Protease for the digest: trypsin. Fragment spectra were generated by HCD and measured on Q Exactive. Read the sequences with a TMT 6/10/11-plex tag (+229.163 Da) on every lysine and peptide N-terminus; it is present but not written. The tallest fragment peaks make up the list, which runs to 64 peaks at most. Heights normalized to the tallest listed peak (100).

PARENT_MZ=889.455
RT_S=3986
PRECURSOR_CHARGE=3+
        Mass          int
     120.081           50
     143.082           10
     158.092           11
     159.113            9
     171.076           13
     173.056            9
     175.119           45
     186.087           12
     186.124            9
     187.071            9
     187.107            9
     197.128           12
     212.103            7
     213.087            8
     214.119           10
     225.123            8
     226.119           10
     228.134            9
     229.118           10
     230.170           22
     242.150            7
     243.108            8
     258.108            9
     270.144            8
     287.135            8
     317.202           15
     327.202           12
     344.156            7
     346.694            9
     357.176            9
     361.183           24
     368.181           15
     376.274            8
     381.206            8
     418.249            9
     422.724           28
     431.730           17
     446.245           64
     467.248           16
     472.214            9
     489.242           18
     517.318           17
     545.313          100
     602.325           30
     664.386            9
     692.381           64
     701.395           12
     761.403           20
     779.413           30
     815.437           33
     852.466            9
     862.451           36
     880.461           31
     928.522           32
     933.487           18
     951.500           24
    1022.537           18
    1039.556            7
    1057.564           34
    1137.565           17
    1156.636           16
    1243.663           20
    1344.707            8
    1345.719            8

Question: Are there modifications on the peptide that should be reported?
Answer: No modifications to list.

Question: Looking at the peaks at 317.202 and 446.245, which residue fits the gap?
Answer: The spacing comes out at 129.043. That corresponds to glutamate (E), residue mass 129.043.

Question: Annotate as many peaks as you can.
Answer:
y1: 175.12
y3: 361.18
y4: 489.24
y5: 602.33
y6: 701.40
y7: 815.44
y8: 928.52
y9: 1057.56
y10: 1156.64
y11: 1243.66
y12: 1344.71
b1: 317.20
b2: 446.25
b3: 545.31
b4: 692.38
b5: 779.41
b6: 880.46
b7: 951.50
b8: 1022.54
b9: 1137.57
y1-NH3: 158.09
y2-NH3: 287.14
y3-NH3: 344.16
y4-NH3: 472.21
y9-H2O: 1039.56
b5-H2O: 761.40
b6-H2O: 862.45
b7-H2O: 933.49
a2: 418.25
a3: 517.32
a4: 664.39
a6: 852.47
internal-AA: 143.08
internal-SV-CO: 159.11
internal-DG: 173.06
internal-GQ: 186.09
internal-NV-CO: 186.12
internal-AD: 187.07
internal-SV: 187.11
internal-NV: 214.12
internal-IN: 228.13
internal-EV: 229.12
internal-LQ: 242.15
internal-AAD: 258.11
internal-INV: 327.20
internal-EIN: 357.18
immonium F: 120.08
tag ion: 230.17
y12 isotope: 1345.72

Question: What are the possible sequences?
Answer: SEVFSTAADGQTSVEINVLQGER
Reliability: 99%